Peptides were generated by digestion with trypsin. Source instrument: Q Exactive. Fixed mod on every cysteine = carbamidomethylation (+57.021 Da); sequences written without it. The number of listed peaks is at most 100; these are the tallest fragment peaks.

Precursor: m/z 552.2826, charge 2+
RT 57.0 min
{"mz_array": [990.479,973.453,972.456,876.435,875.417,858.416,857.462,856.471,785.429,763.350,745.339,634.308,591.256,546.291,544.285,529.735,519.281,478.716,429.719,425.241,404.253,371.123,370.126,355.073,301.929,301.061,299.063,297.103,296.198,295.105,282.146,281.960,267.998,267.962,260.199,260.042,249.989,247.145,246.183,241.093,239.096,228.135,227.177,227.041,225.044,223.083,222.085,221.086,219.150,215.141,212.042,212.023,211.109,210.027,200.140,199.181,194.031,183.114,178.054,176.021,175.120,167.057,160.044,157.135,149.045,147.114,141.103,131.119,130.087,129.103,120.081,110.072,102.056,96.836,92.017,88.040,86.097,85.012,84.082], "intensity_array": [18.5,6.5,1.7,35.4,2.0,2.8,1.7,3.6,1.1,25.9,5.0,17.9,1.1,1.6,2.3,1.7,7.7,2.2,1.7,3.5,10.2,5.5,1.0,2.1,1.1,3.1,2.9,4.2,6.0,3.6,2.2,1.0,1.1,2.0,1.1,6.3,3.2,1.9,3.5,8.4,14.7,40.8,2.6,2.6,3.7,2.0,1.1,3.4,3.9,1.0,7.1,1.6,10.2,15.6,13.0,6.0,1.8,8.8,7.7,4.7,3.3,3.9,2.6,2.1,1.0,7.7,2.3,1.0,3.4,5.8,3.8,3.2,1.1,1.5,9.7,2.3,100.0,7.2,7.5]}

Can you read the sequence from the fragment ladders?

Since the precursor at m/z 552.2826 has charge 2+, its neutral mass is 1102.551 Da.

y ladder from the C-terminus, baseline water + proton = 19.018:
y1 147.114: +128.096 = K
y2 246.183: +99.069 = V
y4 404.253: +158.070 = tentatively A + S, or G + T, order unknown
y5 519.281: +115.028 = D
y6 634.308: +115.027 = D
y7 763.350: +129.042 = E
y8 876.435: +113.085 = L/I
y9 990.479: +114.044 = N
Last y ion to MH+: 113.08 = L/I

Together the steps give LNLEDD{158.070}VK, with each open stretch written as its mass. L stands for leucine or isoleucine, which have the same mass.

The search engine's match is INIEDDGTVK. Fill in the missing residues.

The gap of 158.070 is GT, calculated 158.069.
Its calculated mass is 1102.551 Da, and the precursor gives 1102.551.

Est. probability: 0.99
Peak labels:
ion	m/z
y1	147.114
y2	246.183
y4	404.253
y5	519.281
y6	634.308
y7	763.350
y8	876.435
y9	990.479
b2	228.135
y1-H2O	129.103
y1-NH3	130.087
y7-H2O	745.339
y8-H2O 2+	429.719
y9-NH3	973.453
b2-NH3	211.109
a2	200.140
imm. K-NH3	84.082
imm. L/I	86.097
imm. D	88.040
imm. E	102.056